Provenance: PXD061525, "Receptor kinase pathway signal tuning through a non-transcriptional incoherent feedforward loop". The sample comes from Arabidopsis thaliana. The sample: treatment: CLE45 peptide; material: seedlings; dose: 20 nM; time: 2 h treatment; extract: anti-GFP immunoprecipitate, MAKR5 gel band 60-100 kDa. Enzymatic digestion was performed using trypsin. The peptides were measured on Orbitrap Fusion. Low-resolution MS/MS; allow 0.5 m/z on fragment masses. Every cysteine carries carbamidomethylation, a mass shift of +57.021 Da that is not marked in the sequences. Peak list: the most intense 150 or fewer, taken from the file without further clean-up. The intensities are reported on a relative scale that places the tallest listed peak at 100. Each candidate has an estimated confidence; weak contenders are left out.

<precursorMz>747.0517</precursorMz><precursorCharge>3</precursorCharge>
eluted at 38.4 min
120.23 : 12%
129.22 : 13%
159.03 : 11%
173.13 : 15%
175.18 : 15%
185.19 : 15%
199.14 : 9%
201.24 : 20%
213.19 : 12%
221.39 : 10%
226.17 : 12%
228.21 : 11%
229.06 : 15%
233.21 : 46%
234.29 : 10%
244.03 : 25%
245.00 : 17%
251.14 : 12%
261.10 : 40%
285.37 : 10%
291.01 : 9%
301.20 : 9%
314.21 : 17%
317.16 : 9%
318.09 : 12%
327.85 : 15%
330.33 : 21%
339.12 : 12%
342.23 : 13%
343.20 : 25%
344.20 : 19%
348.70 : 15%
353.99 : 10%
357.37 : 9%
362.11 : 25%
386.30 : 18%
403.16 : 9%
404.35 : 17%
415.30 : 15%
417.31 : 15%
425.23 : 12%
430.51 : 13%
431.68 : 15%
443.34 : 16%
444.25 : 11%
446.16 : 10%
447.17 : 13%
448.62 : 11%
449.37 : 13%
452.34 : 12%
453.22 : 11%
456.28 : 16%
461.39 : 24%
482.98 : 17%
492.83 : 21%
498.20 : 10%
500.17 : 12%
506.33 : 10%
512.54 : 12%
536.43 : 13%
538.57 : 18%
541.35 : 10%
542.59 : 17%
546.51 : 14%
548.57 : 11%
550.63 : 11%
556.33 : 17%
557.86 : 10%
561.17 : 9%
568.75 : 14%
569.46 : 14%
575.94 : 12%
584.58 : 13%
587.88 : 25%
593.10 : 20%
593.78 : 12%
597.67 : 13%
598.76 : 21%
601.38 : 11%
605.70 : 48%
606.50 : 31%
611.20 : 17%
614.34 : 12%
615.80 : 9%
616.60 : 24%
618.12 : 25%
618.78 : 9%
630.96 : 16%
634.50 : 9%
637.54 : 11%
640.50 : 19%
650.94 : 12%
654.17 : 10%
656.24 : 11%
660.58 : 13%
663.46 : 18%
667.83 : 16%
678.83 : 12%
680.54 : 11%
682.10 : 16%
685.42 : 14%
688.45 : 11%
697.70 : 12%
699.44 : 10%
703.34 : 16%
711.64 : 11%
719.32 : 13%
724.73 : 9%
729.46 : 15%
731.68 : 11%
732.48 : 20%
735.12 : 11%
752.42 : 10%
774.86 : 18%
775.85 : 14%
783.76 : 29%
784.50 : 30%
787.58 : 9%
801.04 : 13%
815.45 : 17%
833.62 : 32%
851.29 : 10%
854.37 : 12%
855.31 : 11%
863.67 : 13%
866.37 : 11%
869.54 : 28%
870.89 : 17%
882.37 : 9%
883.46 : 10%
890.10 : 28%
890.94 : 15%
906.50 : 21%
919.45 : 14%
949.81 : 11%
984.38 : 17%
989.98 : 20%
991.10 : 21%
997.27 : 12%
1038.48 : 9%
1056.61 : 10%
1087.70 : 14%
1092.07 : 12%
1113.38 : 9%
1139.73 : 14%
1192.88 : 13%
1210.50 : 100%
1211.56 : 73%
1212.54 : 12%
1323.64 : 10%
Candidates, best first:
1. IFTVLVENLPEDHSNENIR (almost certain)
Elemental formula: C98H155N27O33
Theoretical neutral mass: 2238.1281 Da
Precursor error: +2.3 ppm
Bond coverage: 13 of 18
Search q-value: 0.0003
Order taken from the database: I1-F2, V6-E7, S14-E16, N17-I18
Peak assignments: 120.23 is imm F | 175.18 is y1 | 233.21 is a2 | 261.10 is b2 | 362.11 is b3 | 461.39 is b4 | 605.70 is y10^2 | 719.32 is y12^2 | 732.48 is y6 | 833.62 is y14^2 | 869.54 is y7 | 890.10 is y15^2 | 919.45 is b16^2 | 984.38 is y8 | 989.98 is y17^2 | 1113.38 is y9 | 1210.50 is y10 | 1211.56 is y10 iso1 | 1323.64 is y11